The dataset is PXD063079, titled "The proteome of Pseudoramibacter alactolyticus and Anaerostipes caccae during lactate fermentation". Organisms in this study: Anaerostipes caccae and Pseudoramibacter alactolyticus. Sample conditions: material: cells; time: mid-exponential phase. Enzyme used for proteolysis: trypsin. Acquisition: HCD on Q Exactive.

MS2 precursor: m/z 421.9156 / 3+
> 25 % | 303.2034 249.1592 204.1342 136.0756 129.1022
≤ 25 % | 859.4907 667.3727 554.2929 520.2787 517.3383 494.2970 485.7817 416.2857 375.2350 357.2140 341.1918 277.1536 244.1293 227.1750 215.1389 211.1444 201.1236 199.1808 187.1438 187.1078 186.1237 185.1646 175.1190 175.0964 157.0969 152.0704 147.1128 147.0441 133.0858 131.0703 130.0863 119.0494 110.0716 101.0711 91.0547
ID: YIKDLNTLVGK
Estimated probability: 0.99
Alternative assignments: none in contention
Modifications: none; Formula: C58H98N14O17; Calculated mass: 1262.7234 Da; Precursor error: +1.2 ppm; Share of listed intensity explained: 78%; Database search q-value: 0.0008; Protein: 4-hydroxy-3-methylbut-2-enyl diphosphate reductase (ispH, E6MGB2); Protein positions: 435-445; Taxon: Pseudoramibacter alactolyticus; Observed mass: 1262.725 Da
Explained peaks:
| m/z | ion |
|---|---|
| 129.10 | y1-H2O |
| 130.09 | y1-NH3 |
| 136.08 | imm(Y) |
| 147.11 | y1 |
| 157.10 | internal VG |
| 186.12 | y2-H2O |
| 187.11 | y2-NH3 |
| 187.14 | internal TL-CO |
| 204.13 | y2 |
| 215.14 | internal TL |
| 244.13 | internal KD |
| 249.16 | a2 |
| 277.15 | b2 |
| 303.20 | y3 |
| 357.21 | internal IKD |
| 416.29 | y4 |
| 485.78 | y9-NH3++ |
| 494.30 | y9++ |
| 517.34 | y5 |
| 520.28 | b4 |
| 859.49 | y8 |